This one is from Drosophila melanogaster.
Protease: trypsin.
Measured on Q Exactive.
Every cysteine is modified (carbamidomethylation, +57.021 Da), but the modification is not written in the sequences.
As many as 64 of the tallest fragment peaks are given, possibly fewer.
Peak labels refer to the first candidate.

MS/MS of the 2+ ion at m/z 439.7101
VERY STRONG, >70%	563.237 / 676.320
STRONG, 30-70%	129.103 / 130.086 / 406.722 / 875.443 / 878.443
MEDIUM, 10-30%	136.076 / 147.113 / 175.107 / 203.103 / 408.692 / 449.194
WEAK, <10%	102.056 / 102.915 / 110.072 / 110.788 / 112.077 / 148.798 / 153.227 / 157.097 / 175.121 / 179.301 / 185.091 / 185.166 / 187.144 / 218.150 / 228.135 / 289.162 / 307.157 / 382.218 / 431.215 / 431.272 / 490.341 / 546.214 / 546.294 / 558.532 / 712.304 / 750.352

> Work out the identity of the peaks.
175.121 [y1 +R]; 289.162 [y3 +GG]; 449.194 [y4 +C]; 563.237 [y5 +N]; 676.320 [y6 +L]; 203.103 [b2 +TT]; 546.214 [y5-NH3]; 185.091 [b2-H2O]; 175.107 [a2]; 228.135 [LN internal]

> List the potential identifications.
TTLNCGGR
Estimated probability: 99%

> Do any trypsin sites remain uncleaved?
No missed cleavages.

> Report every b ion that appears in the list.
b2.

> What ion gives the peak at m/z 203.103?
The peak at m/z 203.103 belongs to b2, i.e. the first 2 residues (TT), charge 1+.

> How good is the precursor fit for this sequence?
Theoretical m/z = 439.7111, thus error = -2.2 ppm.